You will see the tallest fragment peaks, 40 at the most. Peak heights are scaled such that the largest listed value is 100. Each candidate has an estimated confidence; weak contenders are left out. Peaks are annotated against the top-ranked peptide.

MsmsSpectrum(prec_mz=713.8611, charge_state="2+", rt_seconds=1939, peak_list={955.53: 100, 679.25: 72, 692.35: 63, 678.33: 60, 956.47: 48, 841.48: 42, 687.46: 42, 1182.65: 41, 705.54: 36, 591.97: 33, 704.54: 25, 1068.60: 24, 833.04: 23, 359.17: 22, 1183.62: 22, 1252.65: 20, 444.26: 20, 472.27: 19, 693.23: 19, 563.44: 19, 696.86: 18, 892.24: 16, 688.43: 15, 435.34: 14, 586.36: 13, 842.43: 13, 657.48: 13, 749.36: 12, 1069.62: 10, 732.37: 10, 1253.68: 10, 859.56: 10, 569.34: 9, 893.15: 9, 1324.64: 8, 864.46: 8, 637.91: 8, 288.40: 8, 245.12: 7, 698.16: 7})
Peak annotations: 288.40 (y2 +IR), 435.34 (y3 +F), 563.44 (y4 +Q), 678.33 (y5 +D), 841.48 (y6 +Y), 955.53 (y7 +N), 1068.60 (y8 +I), 1182.65 (y9 +N), 591.97 (y9^2+), 657.48 (y10^2+ +M), 245.12 (b2 +LM), 359.17 (b3 +N), 472.27 (b4 +I), 586.36 (b5 +N), 749.36 (b6 +Y), 864.46 (b7 +D), 1252.65 (b10 +QFI), 569.34 (b5-17), 732.37 (b6-17), 444.26 (a4), 842.43 (y6 13C), 956.47 (y7 13C), 1069.62 (y8 13C), 1183.62 (y9 13C), 1253.68 (b10 13C)
Candidate sequences:
1. LMNINYDQFIR - very strong
Modified residues: none
Chemical formula: C64H99N17O18S
Calculated monoisotopic mass: 1425.7075 Da
Order not shown by the fragments: none

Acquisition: The sample analysed here came from Eubacterium limosum. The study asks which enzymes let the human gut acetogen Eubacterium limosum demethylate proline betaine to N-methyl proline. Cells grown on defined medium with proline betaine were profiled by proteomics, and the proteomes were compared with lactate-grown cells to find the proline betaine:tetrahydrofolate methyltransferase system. Conditions of this sample: strain: ATCC 8486; material: cells; medium: defined medium with 50 mM proline betaine; treatment: growth substrate proline betaine. Digestion: trypsin. Data acquired on Orbitrap Fusion. Fragment tolerance: 0.5 m/z.